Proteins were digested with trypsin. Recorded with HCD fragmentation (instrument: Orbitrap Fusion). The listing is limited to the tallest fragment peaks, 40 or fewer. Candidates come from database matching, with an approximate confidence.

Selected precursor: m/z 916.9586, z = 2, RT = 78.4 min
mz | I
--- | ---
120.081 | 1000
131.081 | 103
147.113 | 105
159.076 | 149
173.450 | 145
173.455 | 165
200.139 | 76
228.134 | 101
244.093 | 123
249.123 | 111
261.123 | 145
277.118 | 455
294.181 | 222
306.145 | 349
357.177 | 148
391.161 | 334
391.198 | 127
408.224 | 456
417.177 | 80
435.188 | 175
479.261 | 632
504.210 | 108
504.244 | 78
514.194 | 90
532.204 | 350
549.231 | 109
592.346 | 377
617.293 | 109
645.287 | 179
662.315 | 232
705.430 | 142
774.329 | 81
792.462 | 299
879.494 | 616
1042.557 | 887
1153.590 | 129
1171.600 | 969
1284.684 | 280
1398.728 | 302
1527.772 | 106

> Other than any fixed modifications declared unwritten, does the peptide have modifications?
No reportable modification.

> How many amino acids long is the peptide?
Its length is 16 residues.

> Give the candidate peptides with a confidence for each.
SAFENLEYSSLLANFK
Conf.: 0.99

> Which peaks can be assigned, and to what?
147.11 [y1], 294.18 [y2], 408.22 [y3], 479.26 [y4], 592.35 [y5], 705.43 [y6], 792.46 [y7], 879.49 [y8], 1042.56 [y9], 1171.60 [y10], 1284.68 [y11], 1398.73 [y12], 1527.77 [y13], 159.08 [b2], 306.15 [b3], 435.19 [b4], 549.23 [b5], 662.32 [b6], 391.20 [y3-NH3], 1153.59 [y10-H2O], 417.18 [b4-H2O], 532.20 [b5-NH3], 645.29 [b6-NH3], 774.33 [b7-NH3], 131.08 [a2], 200.14 [internal NL-CO], 228.13 [internal NL], 244.09 [internal EN], 249.12 [internal FE-CO], 277.12 [internal FE], 357.18 [internal ENL], 391.16 [internal FEN], 504.24 [internal FENL], 120.08 [imm. F]

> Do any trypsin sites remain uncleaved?
No missed cleavages.

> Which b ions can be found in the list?
b2, b3, b4, b5 and b6.

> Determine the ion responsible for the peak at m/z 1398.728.
m/z 1398.728: y12, the last 12 residues (NLEYSSLLANFK), charge 1+.